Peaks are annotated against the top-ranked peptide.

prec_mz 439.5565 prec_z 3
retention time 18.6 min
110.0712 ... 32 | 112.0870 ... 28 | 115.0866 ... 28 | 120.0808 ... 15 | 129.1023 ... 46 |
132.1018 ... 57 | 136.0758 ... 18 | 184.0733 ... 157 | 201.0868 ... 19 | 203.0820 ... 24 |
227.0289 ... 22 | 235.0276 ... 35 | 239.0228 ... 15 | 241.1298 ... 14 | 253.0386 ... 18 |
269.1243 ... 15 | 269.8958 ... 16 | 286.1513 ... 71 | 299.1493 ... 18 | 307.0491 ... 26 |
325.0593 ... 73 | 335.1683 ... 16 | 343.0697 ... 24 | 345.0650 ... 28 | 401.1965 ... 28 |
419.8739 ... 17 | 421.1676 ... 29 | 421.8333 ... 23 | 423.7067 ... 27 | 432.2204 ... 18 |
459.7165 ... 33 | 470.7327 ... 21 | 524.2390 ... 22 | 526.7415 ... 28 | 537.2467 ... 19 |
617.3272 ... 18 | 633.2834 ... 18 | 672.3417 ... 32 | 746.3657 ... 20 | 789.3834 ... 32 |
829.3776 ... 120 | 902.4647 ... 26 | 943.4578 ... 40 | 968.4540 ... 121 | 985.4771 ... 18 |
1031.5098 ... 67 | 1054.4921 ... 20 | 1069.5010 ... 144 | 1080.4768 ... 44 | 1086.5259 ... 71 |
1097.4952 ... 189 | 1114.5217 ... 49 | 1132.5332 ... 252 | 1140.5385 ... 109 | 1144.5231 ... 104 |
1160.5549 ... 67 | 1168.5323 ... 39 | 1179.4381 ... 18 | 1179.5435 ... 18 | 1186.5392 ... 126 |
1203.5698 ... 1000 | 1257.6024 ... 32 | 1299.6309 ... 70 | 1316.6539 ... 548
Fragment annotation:
* 112.0870 = R-NH3 immonium
* 132.1018 = y1
* 269.1243 = b2-NH3
* 286.1513 = b2
* 617.3272 = y5
* 746.3657 = y6
* 829.3776 = b6
* 902.4647 = y7
* 968.4540 = b7-NH3
* 985.4771 = b7
* 1031.5098 = y8
* 1086.5259 = a8
* 1097.4952 = b8-NH3
* 1114.5217 = b8
* 1160.5549 = y9
* 1168.5323 = b9-NH3
* 1316.6539 = p
Candidate: REEREEREAL, high
Precursor mass error: -0.3 ppm
Backbone bonds with an ion: 9 of 9
From protein: UBX domain-containing protein 1 (UBXN1, Q04323)
Residues: 109-118
Protein's organism: Homo sapiens
Observed mass: 1315.648 Da
Order taken from the database: none

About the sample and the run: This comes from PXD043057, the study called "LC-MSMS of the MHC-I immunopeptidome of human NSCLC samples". The sample was obtained from Homo sapiens. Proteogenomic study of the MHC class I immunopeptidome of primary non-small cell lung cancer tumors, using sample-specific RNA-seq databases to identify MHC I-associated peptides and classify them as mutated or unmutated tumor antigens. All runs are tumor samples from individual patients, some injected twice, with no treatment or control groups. Prep note: protease digestion skipped. Recorded on orbitrap.